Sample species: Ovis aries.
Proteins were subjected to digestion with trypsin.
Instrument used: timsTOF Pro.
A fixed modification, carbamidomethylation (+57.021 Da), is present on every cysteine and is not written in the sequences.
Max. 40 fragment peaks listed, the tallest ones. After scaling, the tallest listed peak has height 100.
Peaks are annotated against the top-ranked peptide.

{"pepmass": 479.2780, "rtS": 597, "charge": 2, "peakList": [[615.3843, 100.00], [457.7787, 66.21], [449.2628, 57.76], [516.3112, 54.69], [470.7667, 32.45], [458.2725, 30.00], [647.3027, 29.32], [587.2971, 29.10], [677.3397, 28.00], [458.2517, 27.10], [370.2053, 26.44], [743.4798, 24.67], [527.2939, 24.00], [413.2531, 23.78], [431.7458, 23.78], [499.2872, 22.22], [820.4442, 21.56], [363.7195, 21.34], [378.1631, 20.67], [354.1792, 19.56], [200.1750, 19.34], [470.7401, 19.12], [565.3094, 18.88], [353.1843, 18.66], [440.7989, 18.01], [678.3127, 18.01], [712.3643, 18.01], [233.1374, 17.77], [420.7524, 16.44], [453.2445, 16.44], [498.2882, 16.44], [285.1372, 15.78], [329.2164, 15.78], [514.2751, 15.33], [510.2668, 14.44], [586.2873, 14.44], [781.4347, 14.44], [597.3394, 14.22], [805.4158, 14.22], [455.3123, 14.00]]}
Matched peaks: 420.7524 (y8-NH3++); 470.7667 (precursor-NH3++); 499.2872 (y5-NH3); 516.3112 (y5); 615.3843 (y6); 712.3643 (b7); 743.4798 (y7)
Shortlist:
* (carb)-GNKVNVGVK: 80%